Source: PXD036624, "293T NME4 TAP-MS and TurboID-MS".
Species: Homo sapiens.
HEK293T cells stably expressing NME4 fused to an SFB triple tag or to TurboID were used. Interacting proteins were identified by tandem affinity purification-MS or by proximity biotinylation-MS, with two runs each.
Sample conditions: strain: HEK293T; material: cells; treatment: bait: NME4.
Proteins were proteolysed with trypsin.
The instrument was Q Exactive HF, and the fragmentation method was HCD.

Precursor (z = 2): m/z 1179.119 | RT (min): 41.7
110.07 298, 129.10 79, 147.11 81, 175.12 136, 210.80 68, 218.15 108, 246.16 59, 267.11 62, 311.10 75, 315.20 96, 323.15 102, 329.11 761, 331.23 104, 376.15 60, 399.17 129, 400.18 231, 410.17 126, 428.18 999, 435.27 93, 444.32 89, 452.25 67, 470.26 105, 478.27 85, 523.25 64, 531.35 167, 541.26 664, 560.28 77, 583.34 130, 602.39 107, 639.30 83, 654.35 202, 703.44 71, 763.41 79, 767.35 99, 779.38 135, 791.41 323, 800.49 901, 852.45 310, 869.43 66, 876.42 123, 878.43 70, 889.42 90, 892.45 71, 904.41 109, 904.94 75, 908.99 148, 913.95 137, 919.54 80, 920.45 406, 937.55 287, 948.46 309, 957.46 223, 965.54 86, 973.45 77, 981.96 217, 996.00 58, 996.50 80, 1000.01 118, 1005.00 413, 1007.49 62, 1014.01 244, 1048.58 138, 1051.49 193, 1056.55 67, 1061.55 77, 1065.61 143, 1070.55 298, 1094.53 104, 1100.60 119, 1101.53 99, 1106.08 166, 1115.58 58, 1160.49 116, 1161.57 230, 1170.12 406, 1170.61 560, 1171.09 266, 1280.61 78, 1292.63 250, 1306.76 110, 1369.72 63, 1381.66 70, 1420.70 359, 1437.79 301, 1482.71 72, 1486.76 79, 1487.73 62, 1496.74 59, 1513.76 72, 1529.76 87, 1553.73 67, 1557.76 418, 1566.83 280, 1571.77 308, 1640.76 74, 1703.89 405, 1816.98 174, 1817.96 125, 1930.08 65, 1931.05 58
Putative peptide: (+42.01)-DGNVLLHEMQIQHPTASLIAK - likely, 70%; other - long shot, 30%
Precursor neutral mass: 2356.223 Da
Assignments: 110.07 [Imm-H] | 129.10 [y1-H2O] | 147.11 [y1] | 218.15 [y2] | 267.11 [HE internal] | 311.10 [b3-H2O] | 329.11 [b3] | 331.23 [y3] | 400.18 [a4] | 410.17 [b4-H2O] | 428.18 [b4] | 444.32 [y4] | 470.26 [PTASL internal] | 523.25 [b5-H2O] | 531.35 [y5] | 541.26 [b5] | 583.34 [PTASLI internal] | 602.39 [y6] | 654.35 [b6] | 703.44 [y7] | 763.41 [a7] | 779.38 [b13++] | 791.41 [b7] | 800.49 [y8] | 852.45 [y15++] | 869.43 [b15-H2O++] | 878.43 [b15++] | 892.45 [a8] | 904.94 [b16-H2O++] | 908.99 [y16++] | 913.95 [b16++] | 919.54 [y9-H2O] | 920.45 [b8] | 937.55 [y9] | 948.46 [b17-H2O++] | 957.46 [b17++] | 965.54 [y17++] | 1005.00 [b18-H2O++] | 1014.01 [b18++] | 1048.58 [y10-NH3] | 1051.49 [b9] | 1061.55 [b19-H2O++] | 1065.61 [y10] | 1070.55 [b19++] | 1100.60 [y20++] | 1106.08 [b20++] | 1170.12 [precursor-H2O++] | 1170.61 [precursor-NH3++] | 1292.63 [b11] | 1306.76 [y12] | 1420.70 [b12] | 1437.79 [y13] | 1529.76 [a13] | 1557.76 [b13] | 1566.83 [y14] | 1703.89 [y15] | 1816.98 [y16] | 1930.08 [y17]